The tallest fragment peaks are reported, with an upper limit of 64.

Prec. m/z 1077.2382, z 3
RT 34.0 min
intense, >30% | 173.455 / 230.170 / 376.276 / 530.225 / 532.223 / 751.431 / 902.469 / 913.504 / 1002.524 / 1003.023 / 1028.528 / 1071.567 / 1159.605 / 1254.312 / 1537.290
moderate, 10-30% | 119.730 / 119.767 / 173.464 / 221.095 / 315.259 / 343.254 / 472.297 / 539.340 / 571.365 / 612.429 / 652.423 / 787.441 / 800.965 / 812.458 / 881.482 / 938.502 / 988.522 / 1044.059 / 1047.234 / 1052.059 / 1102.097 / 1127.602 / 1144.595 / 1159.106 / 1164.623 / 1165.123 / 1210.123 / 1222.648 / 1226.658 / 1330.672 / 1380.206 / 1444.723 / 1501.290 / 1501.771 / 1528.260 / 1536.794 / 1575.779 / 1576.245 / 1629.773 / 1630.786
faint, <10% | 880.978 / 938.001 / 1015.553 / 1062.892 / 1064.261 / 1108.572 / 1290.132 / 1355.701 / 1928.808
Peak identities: y1 +K[+229.1629] at 376.276; y2 +Y at 539.340; y3 +L at 652.423; y4 +C[+57.0215] at 812.458; y5 +T at 913.504; y6 +D at 1028.528; y7 +V at 1127.602; y8 +V at 1226.658; y9 +E at 1355.701; y11 +C[+57.0215]N at 1629.773; y15(2+) at 1164.623; b1 +[+229.1629]-L at 343.254; b2 +E at 472.297; b3 +V at 571.365; b5 +TD at 787.441; b6 +D at 902.469; b7 +L at 1015.553; b8 +E at 1144.595; b9(2+) +K[+229.1629] at 751.431; b10(2+) +V at 800.965; b11(2+) +C[+57.0215] at 880.978; b12(2+) +N at 938.001; b13(2+) +E at 1002.524; b14(2+) +V at 1052.059; b16(2+) +VD at 1159.106; a1 at 315.259; parent-17(3+) at 1071.567; intact tag at 230.170; b11(2+) M+1 at 881.482; b12(2+) M+1 at 938.502; b13(2+) M+1 at 1003.023; b16(2+) M+1 at 1159.605; y15(2+) M+1 at 1165.123; y11 M+1 at 1630.786
Proposed peptide: [+229.1629]-LEVTDDLEK[+229.1629]VC[+57.0215]NEVVDTC[+57.0215]LYK[+229.1629] [firm]
Molecular formula: C132[13C]12H236N29[15N]3O46S2 | Precursor error: +1.9 ppm | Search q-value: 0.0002 | From protein: Protein phosphatase 1A (PPM1A, P35813) | Residues: 258-278 | Protein's organism: Homo sapiens | Neutral mass: 3228.693 Da | Order not fixed by the main ion series: T4-D5

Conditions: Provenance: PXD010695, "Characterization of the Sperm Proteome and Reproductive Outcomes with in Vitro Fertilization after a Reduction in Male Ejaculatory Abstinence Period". Derived from Homo sapiens. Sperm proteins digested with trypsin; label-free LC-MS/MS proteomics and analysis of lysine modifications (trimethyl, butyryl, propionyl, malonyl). Sample details: material: sperm from semen; clinical group: normal. Protease for the digest: trypsin. Spectra were recorded on Orbitrap Fusion using HCD fragmentation.